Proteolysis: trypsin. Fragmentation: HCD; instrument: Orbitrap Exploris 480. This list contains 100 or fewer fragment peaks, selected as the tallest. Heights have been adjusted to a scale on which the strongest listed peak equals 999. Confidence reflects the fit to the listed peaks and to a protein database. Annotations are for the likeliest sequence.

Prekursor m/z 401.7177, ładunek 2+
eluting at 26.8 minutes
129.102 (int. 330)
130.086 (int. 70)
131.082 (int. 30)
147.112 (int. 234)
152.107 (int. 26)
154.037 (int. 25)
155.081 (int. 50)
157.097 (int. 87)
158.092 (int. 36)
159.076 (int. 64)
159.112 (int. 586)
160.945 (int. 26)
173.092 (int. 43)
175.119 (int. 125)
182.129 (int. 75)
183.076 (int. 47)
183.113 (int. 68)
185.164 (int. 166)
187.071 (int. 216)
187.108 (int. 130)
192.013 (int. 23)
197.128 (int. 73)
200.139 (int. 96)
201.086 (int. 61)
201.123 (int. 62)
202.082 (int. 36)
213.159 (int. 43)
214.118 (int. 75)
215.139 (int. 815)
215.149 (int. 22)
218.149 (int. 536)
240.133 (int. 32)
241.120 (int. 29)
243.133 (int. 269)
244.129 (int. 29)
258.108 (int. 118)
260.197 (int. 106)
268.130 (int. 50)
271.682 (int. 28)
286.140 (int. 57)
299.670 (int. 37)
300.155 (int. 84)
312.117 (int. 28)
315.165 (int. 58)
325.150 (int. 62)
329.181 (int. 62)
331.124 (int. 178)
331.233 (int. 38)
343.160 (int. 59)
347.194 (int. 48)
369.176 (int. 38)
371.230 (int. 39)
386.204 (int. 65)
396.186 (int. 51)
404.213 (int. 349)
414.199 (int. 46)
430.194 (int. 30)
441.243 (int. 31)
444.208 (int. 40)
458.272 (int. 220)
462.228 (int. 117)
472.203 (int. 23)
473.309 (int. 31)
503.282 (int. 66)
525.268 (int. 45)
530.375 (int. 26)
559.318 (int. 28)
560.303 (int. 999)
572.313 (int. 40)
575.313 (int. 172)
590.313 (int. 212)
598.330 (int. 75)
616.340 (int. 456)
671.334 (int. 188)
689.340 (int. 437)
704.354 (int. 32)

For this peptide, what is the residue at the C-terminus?
Residue: lysine (K).

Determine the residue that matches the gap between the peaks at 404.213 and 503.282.
Here the gap is 99.069, a match for valine (V) with its residue mass of 99.068.

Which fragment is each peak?
147.11 → y1
218.15 → y2
347.19 → y3
404.21 → y4
503.28 → y5
560.30 → y6
689.34 → y7
243.13 → b2
300.16 → b3
129.10 → y1-H2O
130.09 → y1-NH3
200.14 → y2-H2O
201.12 → y2-NH3
329.18 → y3-H2O
386.20 → y4-H2O
671.33 → y7-H2O
215.14 → a2
157.10 → GV internal
159.08 → EG-CO internal
173.09 → EA-CO internal
183.08 → EA-H2O internal
187.07 → EG internal
201.09 → EA internal
214.12 → GVG internal
258.11 → GEA internal
268.13 → EGV-H2O internal
286.14 → EGV internal
343.16 → EGVG internal

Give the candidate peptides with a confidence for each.
LEGVGEAK (prob. 0.99)

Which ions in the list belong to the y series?
y1, y2, y3, y4, y5, y6 and y7.